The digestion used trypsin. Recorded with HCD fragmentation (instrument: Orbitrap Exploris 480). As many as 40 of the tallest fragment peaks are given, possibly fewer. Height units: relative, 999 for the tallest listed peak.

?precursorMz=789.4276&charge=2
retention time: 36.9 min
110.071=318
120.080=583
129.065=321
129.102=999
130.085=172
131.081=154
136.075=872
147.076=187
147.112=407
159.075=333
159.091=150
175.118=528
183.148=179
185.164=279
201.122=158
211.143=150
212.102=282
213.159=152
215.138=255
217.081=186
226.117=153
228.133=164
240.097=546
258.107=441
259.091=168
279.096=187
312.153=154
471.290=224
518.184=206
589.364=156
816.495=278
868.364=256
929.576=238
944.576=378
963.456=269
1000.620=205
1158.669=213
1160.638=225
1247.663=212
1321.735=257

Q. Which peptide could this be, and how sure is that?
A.
1) AASTSC(cam)ALQVTSIIR | very likely

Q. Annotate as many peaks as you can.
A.
- 175.118: y1
- 212.102: b3-H2O
- 816.495: y7
- 929.576: y8
- 1160.638: y10
- 471.290: y4-NH3
- 1247.663: y11
- 1000.620: y9
- 589.364: y5

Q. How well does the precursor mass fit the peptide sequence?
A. Against the calculated m/z of 789.4194, the error is +10.4 ppm.

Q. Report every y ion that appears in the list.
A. y1, y5, y7, y8, y9, y10 and y11.